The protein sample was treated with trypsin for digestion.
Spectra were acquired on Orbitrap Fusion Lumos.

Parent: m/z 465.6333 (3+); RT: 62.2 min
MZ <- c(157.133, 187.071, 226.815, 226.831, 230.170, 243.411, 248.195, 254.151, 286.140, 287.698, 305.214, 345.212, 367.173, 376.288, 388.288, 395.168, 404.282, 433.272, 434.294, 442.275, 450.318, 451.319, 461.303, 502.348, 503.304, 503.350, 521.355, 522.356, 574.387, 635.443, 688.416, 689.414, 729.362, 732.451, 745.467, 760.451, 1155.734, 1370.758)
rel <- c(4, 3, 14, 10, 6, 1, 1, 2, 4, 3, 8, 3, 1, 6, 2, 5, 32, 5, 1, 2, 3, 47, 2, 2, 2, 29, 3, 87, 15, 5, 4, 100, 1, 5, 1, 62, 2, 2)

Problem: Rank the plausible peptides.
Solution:
1. [TMTpro]-VVADAIAK[TMTpro]	very high

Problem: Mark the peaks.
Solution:
- 689.414: b4
- 522.356: y2
- 760.451: b5
- 451.319: y1
- 404.282: b1
- 503.350: b2
- 574.387: b3
- 305.214: cleaved tag
- 376.288: a1
- 635.443: y3
- 732.451: a5
- 286.140: int VAD
- 187.071: int AD
- 434.294: y1-NH3

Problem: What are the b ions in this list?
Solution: b1, b2, b3, b4 and b5.

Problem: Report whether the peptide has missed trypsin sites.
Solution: Missed cleavages: none.